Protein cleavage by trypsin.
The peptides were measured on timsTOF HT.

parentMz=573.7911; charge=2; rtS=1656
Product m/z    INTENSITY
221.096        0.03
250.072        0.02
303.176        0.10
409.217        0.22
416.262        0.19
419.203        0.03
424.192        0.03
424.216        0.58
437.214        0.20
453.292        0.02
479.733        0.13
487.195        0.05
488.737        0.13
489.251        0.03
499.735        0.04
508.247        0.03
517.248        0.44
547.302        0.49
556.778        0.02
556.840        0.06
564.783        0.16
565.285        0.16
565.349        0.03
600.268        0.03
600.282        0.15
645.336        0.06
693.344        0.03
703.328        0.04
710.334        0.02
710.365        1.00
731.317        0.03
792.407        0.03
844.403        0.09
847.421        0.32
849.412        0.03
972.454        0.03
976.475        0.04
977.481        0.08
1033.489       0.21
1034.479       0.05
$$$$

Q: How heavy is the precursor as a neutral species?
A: The neutral mass is 1145.568 Da, from (m/z − 1.00728) × 2.

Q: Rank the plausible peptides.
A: LGEHYMLQR (prob. 99%)

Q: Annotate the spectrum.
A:
| m/z | ion |
|---|---|
| 303.176 | y2 |
| 409.217 | a4 |
| 416.262 | y3 |
| 419.203 | b4-H2O |
| 424.216 | y6²⁺ |
| 437.214 | b4 |
| 479.733 | y7-H2O²⁺ |
| 487.195 | int GEHY |
| 488.737 | y7²⁺ |
| 508.247 | y8-H2O²⁺ |
| 517.248 | y8²⁺ |
| 547.302 | y4 |
| 564.783 | p-H2O²⁺ |
| 565.285 | p-H2O²⁺ isotope |
| 600.282 | b5 |
| 693.344 | y5-NH3 |
| 703.328 | a6 |
| 710.365 | y5 |
| 731.317 | b6 |
| 844.403 | b7 |
| 847.421 | y6 |
| 972.454 | b8 |
| 976.475 | y7 |
| 1033.489 | y8 |

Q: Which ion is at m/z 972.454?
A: The peak at m/z 972.454 is the ion b8, which here means the first 8 residues (LGEHYMLQ), charge 1+.

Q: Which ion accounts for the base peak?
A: That peak, m/z 710.365, is y5: the last 5 residues (YMLQR), charge 1+.